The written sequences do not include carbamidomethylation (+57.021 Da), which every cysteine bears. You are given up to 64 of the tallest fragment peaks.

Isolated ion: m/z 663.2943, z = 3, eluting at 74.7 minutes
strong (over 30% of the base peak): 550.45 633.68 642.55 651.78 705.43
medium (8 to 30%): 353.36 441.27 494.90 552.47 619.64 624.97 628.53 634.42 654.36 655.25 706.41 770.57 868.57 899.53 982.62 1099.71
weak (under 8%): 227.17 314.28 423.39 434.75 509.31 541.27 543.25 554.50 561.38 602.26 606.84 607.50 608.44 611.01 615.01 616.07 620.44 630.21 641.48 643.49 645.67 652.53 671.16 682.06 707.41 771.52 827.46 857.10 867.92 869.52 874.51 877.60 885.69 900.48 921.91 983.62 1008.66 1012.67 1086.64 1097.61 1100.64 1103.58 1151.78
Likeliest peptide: QFKEN(deam)GWDNYPVCMAK, 85%; alternatively QFKENGWDN(deam)YPVCMAK, 5%
Calculated monoisotopic mass: 1986.8604 Da
Precursor mass error: +0.3 ppm
Bonds covered: 7 of 15
Source protein: Formate--tetrahydrofolate ligase (fhs, A6QHR5)
Precursor neutral mass: 1986.861 Da
Residues whose order the peaks leave open: Q1-F2, K3-N5, G6-W7, Y10-P11, C13-K16
Peaks accounted for (first sequence):
- 353.36: b6^2 or y6^2
- 494.90: b8-H2O^2
- 509.31: y4
- 608.44: y5
- 633.68: b10-H2O^2 or y10-H2O^2
- 642.55: y10^2 or b10^2
- 671.16: y11^2
- 705.43: y6 or b6
- 857.10: y14^2
- 868.57: y7
- 869.52: y7 M+1
- 874.51: b7-NH3
- 982.62: y8
- 983.62: y8 M+1
- 1097.61: y9

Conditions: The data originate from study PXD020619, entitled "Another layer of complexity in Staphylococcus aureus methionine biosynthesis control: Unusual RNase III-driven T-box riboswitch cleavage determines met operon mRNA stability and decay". The sample analysed here came from Staphylococcus aureus subsp. aureus str. Newman. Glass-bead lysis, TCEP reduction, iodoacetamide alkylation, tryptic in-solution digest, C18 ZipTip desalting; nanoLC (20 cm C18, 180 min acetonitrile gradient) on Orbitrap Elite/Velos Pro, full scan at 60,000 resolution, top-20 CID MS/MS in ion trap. Recorded for this sample: strain: Newman; material: cells; medium: chemically defined medium without methionine; treatment: methionine addition after methionine deprivation; dose: 10 mM methionine; time: 240 min after methionine addition; method: Orbitrap Elite, label-free. Protein cleavage by trypsin. Fragmentation used: CID. Fragment m/z values are accurate only to about 0.5.